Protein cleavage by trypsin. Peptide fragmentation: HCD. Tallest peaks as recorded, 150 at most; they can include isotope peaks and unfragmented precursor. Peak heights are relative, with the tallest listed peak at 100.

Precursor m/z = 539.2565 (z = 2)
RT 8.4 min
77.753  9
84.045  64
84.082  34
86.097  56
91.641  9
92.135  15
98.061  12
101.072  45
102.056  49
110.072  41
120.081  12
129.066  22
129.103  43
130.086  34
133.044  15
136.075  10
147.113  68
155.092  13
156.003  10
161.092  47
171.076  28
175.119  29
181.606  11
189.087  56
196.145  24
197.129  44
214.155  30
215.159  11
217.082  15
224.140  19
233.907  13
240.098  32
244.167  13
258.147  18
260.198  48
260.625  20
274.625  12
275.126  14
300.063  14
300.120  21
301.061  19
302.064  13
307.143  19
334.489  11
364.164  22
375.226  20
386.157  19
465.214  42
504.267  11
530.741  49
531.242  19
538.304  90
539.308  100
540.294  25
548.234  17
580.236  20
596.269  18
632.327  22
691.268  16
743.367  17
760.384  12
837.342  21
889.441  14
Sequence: TSEQQEDIK
Probability correct: 0.99
Elemental formula: C43H72N12O20 | Monoisotopic mass: 1076.4986 Da | Share of listed intensity explained: 45% | Measured neutral mass: 1076.498 Da | Order not fixed by the main ion series: T1-S2
Assignments: 84.05 [imm. E-H2O]; 84.08 [imm. K-NH3]; 86.10 [imm. L/I]; 101.07 [imm. Q]; 102.06 [imm. E]; 129.10 [y1-H2O]; 130.09 [y1-NH3]; 147.11 [y1]; 161.09 [a2]; 171.08 [b2-H2O]; 189.09 [b2]; 260.20 [y2]; 300.12 [b3-H2O]; 375.23 [y3]; 504.27 [y4]; 530.74 [prec-NH3^2+]; 531.24 [prec-NH3^2+ 13C]; 632.33 [y5]; 743.37 [y6-NH3]; 760.38 [y6]; 889.44 [y7]